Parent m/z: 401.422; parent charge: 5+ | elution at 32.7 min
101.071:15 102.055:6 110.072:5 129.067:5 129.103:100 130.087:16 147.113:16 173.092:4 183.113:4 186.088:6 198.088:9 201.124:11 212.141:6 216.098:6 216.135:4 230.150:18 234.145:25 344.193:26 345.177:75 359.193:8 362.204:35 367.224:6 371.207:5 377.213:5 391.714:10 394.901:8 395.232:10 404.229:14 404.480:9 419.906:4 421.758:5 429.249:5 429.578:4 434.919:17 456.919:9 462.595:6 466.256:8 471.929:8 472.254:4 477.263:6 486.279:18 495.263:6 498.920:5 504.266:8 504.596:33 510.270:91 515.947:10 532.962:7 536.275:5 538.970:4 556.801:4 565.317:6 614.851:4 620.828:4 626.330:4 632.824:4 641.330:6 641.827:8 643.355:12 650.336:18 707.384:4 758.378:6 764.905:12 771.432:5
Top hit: TKEVGQKTKEVGQDIQSK
Confidence in the match: 99%
Lower-ranked matches: none found
PTMs: none; Theoretical neutral mass: 2002.0695 Da; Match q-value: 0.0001; Observed mass: 2002.074 Da; Order taken from the database: T1-K2, G5-K7, T8-E10
Fragment ions: 147.113 = y(1) | 234.145 = y(2) | 362.204 = y(3) | 515.947 = y(14)^3 | 230.150 = b(2) | 359.193 = b(3) | 771.432 = b(7) | 565.317 = b(10)^2 | 377.213 = b(10)^3 | 614.851 = b(11)^2 | 643.355 = b(12)^2 | 429.249 = b(12)^3 | 707.384 = b(13)^2 | 471.929 = b(13)^3 | 764.905 = b(14)^2 | 510.270 = b(14)^3 | 129.103 = y(1)-18 | 130.087 = y(1)-17 | 216.135 = y(2)-18 | 344.193 = y(3)-18 | 345.177 = y(3)-17 | 173.092 = y(3)-17^2 | 758.378 = y(7)-17 | 212.141 = b(2)-18 | 556.801 = b(10)-17^2 | 186.088 = int GQ | 198.088 = int QS-18 | 216.098 = int QS | 101.071 = imm(Q) | 102.055 = imm(E)

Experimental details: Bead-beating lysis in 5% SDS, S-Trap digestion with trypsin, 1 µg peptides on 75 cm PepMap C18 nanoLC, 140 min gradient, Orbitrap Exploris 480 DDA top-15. Conditions of this sample: material: tempeh; extract: SDS lysate, S-Trap tryptic peptides. Proteolysis: trypsin. Note that the data were acquired on Orbitrap Exploris 480 with HCD fragmentation.